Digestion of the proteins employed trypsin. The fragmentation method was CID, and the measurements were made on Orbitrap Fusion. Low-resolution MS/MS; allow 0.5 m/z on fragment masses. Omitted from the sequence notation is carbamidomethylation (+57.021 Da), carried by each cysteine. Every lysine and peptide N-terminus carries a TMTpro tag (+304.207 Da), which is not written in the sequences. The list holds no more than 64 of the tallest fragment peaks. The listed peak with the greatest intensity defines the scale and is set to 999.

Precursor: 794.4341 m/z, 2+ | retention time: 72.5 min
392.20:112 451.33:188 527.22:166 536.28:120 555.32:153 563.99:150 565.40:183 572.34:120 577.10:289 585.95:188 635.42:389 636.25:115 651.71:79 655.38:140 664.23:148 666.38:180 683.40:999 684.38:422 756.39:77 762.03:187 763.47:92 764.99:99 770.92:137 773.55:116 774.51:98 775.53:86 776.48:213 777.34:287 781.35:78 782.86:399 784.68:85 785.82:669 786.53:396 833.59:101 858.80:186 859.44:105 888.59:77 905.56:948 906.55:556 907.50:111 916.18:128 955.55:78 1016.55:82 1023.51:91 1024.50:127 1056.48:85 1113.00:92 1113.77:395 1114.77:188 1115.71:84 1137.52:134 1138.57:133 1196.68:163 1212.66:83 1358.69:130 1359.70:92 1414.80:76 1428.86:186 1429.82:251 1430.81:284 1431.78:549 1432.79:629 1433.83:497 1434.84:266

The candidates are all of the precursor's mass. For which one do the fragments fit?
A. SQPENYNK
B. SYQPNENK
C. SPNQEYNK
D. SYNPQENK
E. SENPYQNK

Which one? B, SYQPNENK. b and y ions matched in the spectrum: 6 for A, 9 for B, 6 for C, 7 for D and 7 for E.

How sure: firm, 98%
Peak labels: y1 (451.33), y2 (565.40), y5 (905.56), y7 (1196.68), b1 (392.20), b2 (555.32), b3 (683.40), b6 (1023.51), b7 (1137.52), y5-NH3 (888.59), y6-NH3 (1016.55), b3-NH3 (666.38), b4-NH3 (763.47), a2 (527.22), a3 (655.38), prec-H2O++ (785.82), b3 iso1 (684.38), y5 iso1 (906.55)